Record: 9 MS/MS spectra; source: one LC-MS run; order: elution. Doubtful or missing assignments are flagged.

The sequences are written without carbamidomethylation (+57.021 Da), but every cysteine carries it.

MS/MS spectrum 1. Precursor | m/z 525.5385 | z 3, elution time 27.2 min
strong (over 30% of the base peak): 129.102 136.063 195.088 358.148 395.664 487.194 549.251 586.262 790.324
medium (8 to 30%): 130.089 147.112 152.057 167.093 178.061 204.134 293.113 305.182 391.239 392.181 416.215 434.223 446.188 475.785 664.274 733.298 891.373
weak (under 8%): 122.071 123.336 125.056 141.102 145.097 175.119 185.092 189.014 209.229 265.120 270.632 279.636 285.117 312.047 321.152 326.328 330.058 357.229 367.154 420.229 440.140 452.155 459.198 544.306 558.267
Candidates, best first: {"GHYEVTGS(+79.97)DDETGK": "99%"}
Calculated monoisotopic mass: 1573.5934 Da; Measured neutral mass: 1573.594 Da
Fragment matches: 147.112 = y1, 204.134 = y2, 305.182 = y3, 434.223 = y4, 549.251 = y5, 664.274 = y6, 195.088 = b2, 358.148 = b3, 487.194 = b4, 586.262 = b5, 129.102 = y1-18, 130.089 = y1-17, 416.215 = y4-18, 733.298 = y7-98, 367.154 = y7-98^2, 790.324 = y8-98, 395.664 = y8-98^2, 891.373 = y9-98, 446.188 = y9-98^2, 167.093 = a2, 459.198 = a4, 558.267 = a5, 265.120 = int(YE-28), 293.113 = int(YE), 392.181 = int(YEV)

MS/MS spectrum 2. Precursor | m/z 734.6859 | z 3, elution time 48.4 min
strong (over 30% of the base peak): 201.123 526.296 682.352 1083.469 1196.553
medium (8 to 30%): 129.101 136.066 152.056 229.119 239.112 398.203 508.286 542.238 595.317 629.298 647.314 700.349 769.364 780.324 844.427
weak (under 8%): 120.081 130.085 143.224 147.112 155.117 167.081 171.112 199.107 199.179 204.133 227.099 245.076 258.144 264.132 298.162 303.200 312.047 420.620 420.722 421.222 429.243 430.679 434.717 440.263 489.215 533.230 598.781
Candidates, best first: {"DLGTQNHTSELILSS(+79.97)PPGQK": "90%"}
Calculated monoisotopic mass: 2201.0365 Da; Measured neutral mass: 2201.036 Da
Fragment matches: 147.112 = y1, 429.243 = y4, 526.296 = y5, 780.324 = y7, 229.119 = b2, 629.298 = b6, 1083.469 = b10, 542.238 = b10^2, 1196.553 = b11, 598.781 = b11^2, 129.101 = y1-18, 130.085 = y1-17, 595.317 = y6-98, 298.162 = y6-98^2, 682.352 = y7-98, 533.230 = b10-18^2, 201.123 = a2, 258.144 = a3, 171.112 = int(LG), 239.112 = int(HT)

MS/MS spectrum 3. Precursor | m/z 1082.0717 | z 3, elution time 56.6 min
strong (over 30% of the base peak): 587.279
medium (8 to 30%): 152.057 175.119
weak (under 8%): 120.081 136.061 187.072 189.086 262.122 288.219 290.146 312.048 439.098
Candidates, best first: {"YDTNNNEEEEGEQFDFDS(+79.97)GDEIPEADR": "40%", "YDT(+79.97)NNNEEEEGEQFDFDSGDEIPEADR": "10%", "Y(+79.97)DTNNNEEEEGEQFDFDSGDEIPEADR": "5%"}
The site of the modification is ambiguous.
Measured neutral mass: 3243.193 Da
Fragment matches, assuming the first: 175.119 = y1, 290.146 = y2, 587.279 = y5, 187.072 = int(EG), 120.081 = imm. F

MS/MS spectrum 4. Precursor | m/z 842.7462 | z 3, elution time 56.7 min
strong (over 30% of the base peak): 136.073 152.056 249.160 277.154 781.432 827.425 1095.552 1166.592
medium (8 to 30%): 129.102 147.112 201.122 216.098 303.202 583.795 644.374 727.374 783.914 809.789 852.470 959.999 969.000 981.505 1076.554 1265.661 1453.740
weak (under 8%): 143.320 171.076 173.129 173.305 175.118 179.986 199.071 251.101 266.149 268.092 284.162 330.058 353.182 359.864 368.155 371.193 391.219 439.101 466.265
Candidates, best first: {"IYSQS(+79.97)TLSLSTVANEAHNNLGVK": "65%", "IYSQST(+79.97)LSLSTVANEAHNNLGVK": "30%", "IYS(+79.97)QSTLSLSTVANEAHNNLGVK": "5%"}
The site of the modification is ambiguous.
Measured neutral mass: 2525.217 Da
Fragment matches, assuming the first: 147.112 = y1, 303.202 = y3, 644.374 = y6, 781.432 = y7, 391.219 = y7^2, 852.470 = y8, 981.505 = y9, 1095.552 = y10, 1166.592 = y11, 583.795 = y11^2, 1265.661 = y12, 1453.740 = y14, 727.374 = y14^2, 783.914 = y15^2, 827.425 = y16^2, 277.154 = b2, 129.102 = y1-18, 969.000 = y19-98^2, 1076.554 = y21-98^2, 249.160 = a2, 173.129 = int(LS-28), 201.122 = int(LS), 216.098 = int(SQ), 251.101 = int(YS), 136.073 = imm. Y

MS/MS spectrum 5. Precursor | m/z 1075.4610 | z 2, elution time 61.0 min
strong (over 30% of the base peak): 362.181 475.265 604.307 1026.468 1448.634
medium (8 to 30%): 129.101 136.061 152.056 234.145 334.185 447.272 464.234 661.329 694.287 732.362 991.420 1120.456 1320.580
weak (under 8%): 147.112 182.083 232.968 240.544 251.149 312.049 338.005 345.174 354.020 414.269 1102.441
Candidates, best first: {"(-17.03)-QLHLEGASLELS(+79.97)DDDTESK": "95%", "(-17.03)-QLHLEGAS(+79.97)LELSDDDTESK": "5%"}
The site of the modification is ambiguous.
Calculated monoisotopic mass: 2148.9100 Da; Measured neutral mass: 2148.907 Da
Fragment matches, assuming the first: 147.112 = y1, 234.145 = y2, 464.234 = y4, 694.287 = y6, 362.181 = b3, 475.265 = b4, 604.307 = b5, 661.329 = b6, 732.362 = b7, 129.101 = y1-18, 345.174 = y3-18, 991.420 = y9-98, 1120.456 = y10-98, 1320.580 = y12-98, 1448.634 = y14-98, 334.185 = a3, 447.272 = a4, 1026.468 = precursor-98^2, 251.149 = int(LH)

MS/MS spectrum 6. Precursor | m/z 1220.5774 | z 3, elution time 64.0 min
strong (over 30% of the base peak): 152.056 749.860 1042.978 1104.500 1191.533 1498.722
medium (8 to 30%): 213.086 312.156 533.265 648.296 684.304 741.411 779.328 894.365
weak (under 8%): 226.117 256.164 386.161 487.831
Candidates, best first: {"LAALKDEPQTVPDVPSFGES(+79.97)PPLSPIDMDTQER": "50%", "LAALKDEPQTVPDVPS(+79.97)FGESPPLSPIDMDTQER": "30%", "LAALKDEPQT(+79.97)VPDVPSFGESPPLSPIDMDTQER": "5%"}
The site of the modification is ambiguous.
Measured neutral mass: 3658.710 Da
Fragment matches, assuming the first: 533.265 = y4, 648.296 = y5, 779.328 = y6, 894.365 = y7, 1104.500 = y9, 1191.533 = y10, 1498.722 = y13, 749.860 = y13^2, 256.164 = b3, 741.411 = b7, 1042.978 = y19-98^2, 213.086 = int(PD), 226.117 = int(PQ), 312.156 = int(VPD)

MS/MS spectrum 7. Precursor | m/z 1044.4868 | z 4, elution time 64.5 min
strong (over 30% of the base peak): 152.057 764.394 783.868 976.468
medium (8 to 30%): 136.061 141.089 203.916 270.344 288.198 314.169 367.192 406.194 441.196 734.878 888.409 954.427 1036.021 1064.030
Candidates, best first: {"LAEAPS(+79.97)PAPTPSPTPVEDLGPQTSTSPGRLS(+79.97)PDFAEELR": "20%", "LAEAPSPAPTPS(+79.97)PTPVEDLGPQTSTSPGRLS(+79.97)PDFAEELR": "15%", "LAEAPSPAPT(+79.97)PSPTPVEDLGPQTSTSPGRLS(+79.97)PDFAEELR": "10%", "LAEAPSPAPTPSPT(+79.97)PVEDLGPQTSTSPGRLS(+79.97)PDFAEELR": "10%"}
The site of the modification is ambiguous.
Measured neutral mass: 4173.918 Da
Fragment matches, assuming the first: 288.198 = y2, 764.394 = y6, 976.468 = y8, 783.868 = y13^2, 314.169 = b3, 734.878 = y13-98^2, 1064.030 = y20-98^2, 367.192 = b4-18, 441.196 = int(PVED)

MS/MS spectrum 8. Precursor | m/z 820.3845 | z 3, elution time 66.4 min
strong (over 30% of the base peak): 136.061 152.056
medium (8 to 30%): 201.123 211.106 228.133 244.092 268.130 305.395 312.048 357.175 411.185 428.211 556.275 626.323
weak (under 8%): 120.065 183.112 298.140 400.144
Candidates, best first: {"LNEAQPSTIATSM(+15.99)RDSLIDS(+79.97)LT": "20%", "LNEAQPSTIATSM(+15.99)RDS(+79.97)LIDSLT": "15%", "LNEAQPSTIATS(+79.97)M(+15.99)RDSLIDSLT": "15%", "LNEAQPS(+79.97)TIATSM(+15.99)RDSLIDSLT": "15%"}
The site of the modification is ambiguous.
Measured neutral mass: 2458.132 Da
Fragment matches, assuming the first: 120.065 = y1, 400.144 = y3, 228.133 = b2, 357.175 = b3, 428.211 = b4, 556.275 = b5, 211.106 = b2-17, 411.185 = b4-17

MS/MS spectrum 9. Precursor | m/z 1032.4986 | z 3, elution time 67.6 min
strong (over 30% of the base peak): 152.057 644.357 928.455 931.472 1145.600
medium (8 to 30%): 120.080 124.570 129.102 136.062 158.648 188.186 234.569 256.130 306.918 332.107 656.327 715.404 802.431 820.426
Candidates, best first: {"DSELKT(+79.97)PPS(+79.97)VGPPSVTVVTLESAPSALEK": "30%", "DSELKT(+79.97)PPSVGPPS(+79.97)VTVVTLESAPSALEK": "20%", "DSELKT(+79.97)PPSVGPPSVT(+79.97)VVTLESAPSALEK": "20%"}
The site of the modification is ambiguous.
Measured neutral mass: 3094.474 Da
Fragment matches, assuming the first: 644.357 = y6, 715.404 = y7, 802.431 = y8, 931.472 = y9, 1145.600 = y11, 332.107 = b3, 129.102 = y1-18, 656.327 = b6-98, 256.130 = int(SAP)

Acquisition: The sample comes from Homo sapiens. Recorded for this sample: material: cancer cell line. Digestion: trypsin. Measured on Q Exactive Plus.